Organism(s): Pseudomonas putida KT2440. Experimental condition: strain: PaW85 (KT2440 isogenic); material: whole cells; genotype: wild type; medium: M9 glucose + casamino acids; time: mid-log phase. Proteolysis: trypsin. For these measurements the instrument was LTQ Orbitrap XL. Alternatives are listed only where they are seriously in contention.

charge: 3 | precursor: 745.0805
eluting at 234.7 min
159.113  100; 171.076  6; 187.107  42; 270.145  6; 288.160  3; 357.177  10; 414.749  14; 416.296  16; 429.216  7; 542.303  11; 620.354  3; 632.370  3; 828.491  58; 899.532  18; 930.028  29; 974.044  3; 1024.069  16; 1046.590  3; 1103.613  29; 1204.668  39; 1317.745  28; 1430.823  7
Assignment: SVTSPMSLIITGFAPVTDIRK - 99%
Modified residues: none
Elemental formula: C100H169N25O30S
Calculated monoisotopic mass: 2232.2188 Da
Matched intensity: 97%
Backbone bonds with an ion: 12 of 20
From protein: Phosphoribosylformylglycinamidine synthase (purL, Q88P16)
Protein's organism: Pseudomonas putida
Precursor neutral mass: 2232.220 Da
Explained peaks: y3+ 416.296, y5+ 632.370, y7+ 828.491, y7++ 414.749, y8+ 899.532, y9+ 1046.590, y10+ 1103.613, y11+ 1204.668, y12+ 1317.745, y13+ 1430.823, y17++ 930.028, y19++ 1024.069, b2+ 187.107, b3+ 288.160, b3-H2O+ 270.145, b4-H2O+ 357.177, a2+ 159.113, int PMSL 429.216, int PMSLI 542.303